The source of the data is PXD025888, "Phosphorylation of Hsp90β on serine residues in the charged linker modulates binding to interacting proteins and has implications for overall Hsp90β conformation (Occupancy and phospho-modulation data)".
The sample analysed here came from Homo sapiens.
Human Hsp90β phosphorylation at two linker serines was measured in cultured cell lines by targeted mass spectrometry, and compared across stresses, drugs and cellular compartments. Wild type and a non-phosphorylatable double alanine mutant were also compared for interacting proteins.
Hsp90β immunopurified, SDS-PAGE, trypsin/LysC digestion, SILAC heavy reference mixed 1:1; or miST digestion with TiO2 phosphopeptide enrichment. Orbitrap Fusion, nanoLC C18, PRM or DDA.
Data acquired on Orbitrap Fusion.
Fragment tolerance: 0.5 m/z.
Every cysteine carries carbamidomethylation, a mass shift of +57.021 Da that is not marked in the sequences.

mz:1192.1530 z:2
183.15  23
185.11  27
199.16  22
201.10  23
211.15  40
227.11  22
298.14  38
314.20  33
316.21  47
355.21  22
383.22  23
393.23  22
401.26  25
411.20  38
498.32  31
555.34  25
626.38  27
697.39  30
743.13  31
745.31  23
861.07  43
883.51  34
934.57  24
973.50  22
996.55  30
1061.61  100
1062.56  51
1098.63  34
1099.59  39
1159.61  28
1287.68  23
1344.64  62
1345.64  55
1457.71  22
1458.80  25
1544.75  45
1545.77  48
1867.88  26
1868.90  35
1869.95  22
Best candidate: SDLLSPLLSLGQYLWAASLAEK[+8.0142] (99%)
Mods: a heavy SILAC label on K22; Calculated monoisotopic mass: 2382.2926 Da; Precursor mass error: -0.5 ppm; Share of listed intensity explained: 57%; Bonds covered: 13 of 21; From protein: Nuclear pore complex protein Nup133 (NUP133, Q8WUM0); Species: Homo sapiens; Neutral mass: 2382.291 Da; Stretches of unproven order: S1-L3, L4-S5, P6-L8, S18-L19, A20-K22
Peak annotations:
b2-H2O	185.11
b3-H2O	298.14
b3	316.21
y3	355.21
a4	401.26
b4-H2O	411.20
b5-H2O	498.32
y5	555.34
y6	626.38
y7	697.39
y8	883.51
y17++	934.57
y9	996.55
y10	1159.61
y11	1287.68
y12	1344.64
y12 13C	1345.64
y13	1457.71
y13 13C	1458.80
y14	1544.75
y14 13C	1545.77
y17	1867.88
y17 13C	1868.90